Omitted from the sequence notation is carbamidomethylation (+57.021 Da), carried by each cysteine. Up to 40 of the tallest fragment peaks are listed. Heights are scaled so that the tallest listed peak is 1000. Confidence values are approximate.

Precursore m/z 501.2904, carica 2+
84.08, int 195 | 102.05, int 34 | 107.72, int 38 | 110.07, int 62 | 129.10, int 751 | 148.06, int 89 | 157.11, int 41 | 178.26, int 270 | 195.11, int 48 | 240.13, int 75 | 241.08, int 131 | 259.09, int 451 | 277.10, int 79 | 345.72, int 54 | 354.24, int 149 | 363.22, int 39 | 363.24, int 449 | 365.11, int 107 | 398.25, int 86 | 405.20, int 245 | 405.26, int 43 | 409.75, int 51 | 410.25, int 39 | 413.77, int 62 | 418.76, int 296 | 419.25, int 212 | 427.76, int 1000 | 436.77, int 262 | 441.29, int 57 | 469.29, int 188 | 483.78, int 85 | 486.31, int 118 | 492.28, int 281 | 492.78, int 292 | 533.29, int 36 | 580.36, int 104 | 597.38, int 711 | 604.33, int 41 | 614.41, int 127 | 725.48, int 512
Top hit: RLQAKKEE
Estimated probability: 0.99
Elemental formula: C42H76N14O14
Calculated monoisotopic mass: 1000.5665 Da
Residues whose order the peaks leave open: R1-Q3
Interpreted peaks: 84.08 immonium K-NH3, 102.05 immonium E, 148.06 y1, 259.09 y2-H2O, 277.10 y2, 354.24 b6-H2O^2, 363.24 b6^2, 398.25 b3, 405.20 y3, 418.76 b7-H2O^2, 419.25 b7-NH3^2, 427.76 b7^2, 441.29 a4, 469.29 b4, 492.28 prec-H2O^2, 492.78 prec-NH3^2, 533.29 y4, 580.36 b5-NH3, 597.38 b5, 604.33 y5, 725.48 b6

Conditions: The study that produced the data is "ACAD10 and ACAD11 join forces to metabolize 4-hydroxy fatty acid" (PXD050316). The sample was obtained from Homo sapiens. The study examines how ACAD10 and ACAD11 metabolize 4-hydroxy fatty acids and how ACAD10 is internally cleaved during maturation. This dataset contains proteomic analysis of HA-tagged ACAD10 pulled down from HepG2 cells, used to map the internal cleavage site of ACAD10 by searching with trypsin or GluC (semi-specific) digestion settings. Conditions of this sample: material: cell lysate affinity pull-down; extract: anti-HA pull-down. Enzyme: Glu-C. The instrument in this experiment was Orbitrap Fusion Lumos; ions were fragmented by HCD.